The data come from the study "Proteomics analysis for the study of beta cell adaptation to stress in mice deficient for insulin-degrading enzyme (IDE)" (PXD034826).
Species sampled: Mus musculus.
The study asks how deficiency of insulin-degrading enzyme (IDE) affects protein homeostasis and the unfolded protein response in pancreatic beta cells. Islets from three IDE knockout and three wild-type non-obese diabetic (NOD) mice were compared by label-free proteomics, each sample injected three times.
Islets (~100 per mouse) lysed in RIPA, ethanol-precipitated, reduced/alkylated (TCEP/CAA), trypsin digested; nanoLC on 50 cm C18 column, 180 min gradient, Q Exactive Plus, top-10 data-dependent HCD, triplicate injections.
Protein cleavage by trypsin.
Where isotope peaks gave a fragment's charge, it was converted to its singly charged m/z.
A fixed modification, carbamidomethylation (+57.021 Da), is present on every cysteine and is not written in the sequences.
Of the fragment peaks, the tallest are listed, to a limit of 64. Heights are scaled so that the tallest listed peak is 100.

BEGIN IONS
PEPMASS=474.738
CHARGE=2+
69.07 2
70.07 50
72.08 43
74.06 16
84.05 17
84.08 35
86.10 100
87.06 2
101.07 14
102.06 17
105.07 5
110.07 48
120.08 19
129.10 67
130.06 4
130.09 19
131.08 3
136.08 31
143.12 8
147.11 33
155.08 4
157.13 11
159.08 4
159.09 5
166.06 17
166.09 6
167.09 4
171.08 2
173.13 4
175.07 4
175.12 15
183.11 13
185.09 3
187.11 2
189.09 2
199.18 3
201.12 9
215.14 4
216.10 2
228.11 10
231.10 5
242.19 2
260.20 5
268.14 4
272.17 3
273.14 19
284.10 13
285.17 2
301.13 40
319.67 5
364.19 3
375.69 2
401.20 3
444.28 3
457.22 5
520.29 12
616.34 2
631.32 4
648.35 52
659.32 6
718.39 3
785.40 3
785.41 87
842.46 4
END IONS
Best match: YHQRPTF (0.95)
Calculated monoisotopic mass: 947.4613 Da | Intensity explained: 45% | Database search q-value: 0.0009 | From protein: Filamin-B (Flnb, Q80X90) | Protein positions: 66-72 | Organism: Mus musculus | Specificity: one end was not made by the enzyme
Fragment matches: y1 = 166.09 | y3 = 364.19 | y4 = 520.29 | y5 = 648.35 | y6 = 785.41 | b2 = 301.13 | y5-NH3 = 631.32 | a2 = 273.14 | a3 = 401.20 | imm(P) = 70.07 | imm(T) = 74.06 | imm(Q-NH3) = 84.05 | imm(Q) = 101.07 | imm(H) = 110.07 | imm(F) = 120.08 | imm(Y) = 136.08